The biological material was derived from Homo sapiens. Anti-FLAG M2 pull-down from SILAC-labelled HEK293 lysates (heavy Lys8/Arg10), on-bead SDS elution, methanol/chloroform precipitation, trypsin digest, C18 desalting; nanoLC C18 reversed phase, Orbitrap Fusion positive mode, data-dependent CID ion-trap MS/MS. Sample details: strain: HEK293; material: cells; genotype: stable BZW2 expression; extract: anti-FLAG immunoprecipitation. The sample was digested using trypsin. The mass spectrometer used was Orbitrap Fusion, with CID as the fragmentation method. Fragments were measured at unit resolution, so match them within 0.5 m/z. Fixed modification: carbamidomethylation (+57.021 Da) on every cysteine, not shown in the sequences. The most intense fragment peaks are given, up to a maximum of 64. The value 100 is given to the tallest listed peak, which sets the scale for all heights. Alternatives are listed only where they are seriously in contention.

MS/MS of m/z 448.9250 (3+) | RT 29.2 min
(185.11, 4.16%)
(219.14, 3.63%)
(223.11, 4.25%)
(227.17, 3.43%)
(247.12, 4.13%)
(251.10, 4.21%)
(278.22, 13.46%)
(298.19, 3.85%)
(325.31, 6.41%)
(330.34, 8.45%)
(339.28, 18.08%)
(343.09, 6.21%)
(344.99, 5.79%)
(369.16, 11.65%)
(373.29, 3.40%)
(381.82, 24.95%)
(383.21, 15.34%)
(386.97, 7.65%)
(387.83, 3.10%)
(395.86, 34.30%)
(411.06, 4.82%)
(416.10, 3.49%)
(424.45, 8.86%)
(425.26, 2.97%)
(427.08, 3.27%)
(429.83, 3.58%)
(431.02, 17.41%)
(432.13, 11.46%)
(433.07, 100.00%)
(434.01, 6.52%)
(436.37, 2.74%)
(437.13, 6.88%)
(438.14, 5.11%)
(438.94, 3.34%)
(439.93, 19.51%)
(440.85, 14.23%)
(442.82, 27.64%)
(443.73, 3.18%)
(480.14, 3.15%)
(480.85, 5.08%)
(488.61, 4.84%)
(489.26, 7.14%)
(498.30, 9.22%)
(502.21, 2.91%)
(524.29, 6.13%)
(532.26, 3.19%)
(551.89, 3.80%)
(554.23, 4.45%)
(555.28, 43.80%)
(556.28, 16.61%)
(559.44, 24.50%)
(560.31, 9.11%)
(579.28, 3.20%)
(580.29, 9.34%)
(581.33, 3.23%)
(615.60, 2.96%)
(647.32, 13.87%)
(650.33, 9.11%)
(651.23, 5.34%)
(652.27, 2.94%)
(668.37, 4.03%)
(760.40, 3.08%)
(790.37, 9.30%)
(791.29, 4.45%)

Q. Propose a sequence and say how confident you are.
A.
1. K(+8)LENSPLGEALR(+10): 0.99

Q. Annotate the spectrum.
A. 185.11 = y(1) | 298.19 = y(2) | 369.16 = y(3) | 498.30 = y(4) | 555.28 = y(5) | 278.22 = y(5)^2+ | 668.37 = y(6) | 383.21 = y(7)^2+ | 580.29 = b(5) | 339.28 = b(6)^2+ | 790.37 = b(7) | 395.86 = b(7)^2+ | 424.45 = b(8)^2+ | 524.29 = b(10)^2+ | 650.33 = y(6)-18 | 330.34 = b(6)-18^2+ | 556.28 = y(5) M+1 | 581.33 = b(5) M+1 | 791.29 = b(7) M+1

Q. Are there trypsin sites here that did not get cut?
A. None present.

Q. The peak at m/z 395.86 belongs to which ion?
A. The signal at m/z 395.86 corresponds to b(7)^2+, namely the first 7 residues (KLENSPL), charge 2+.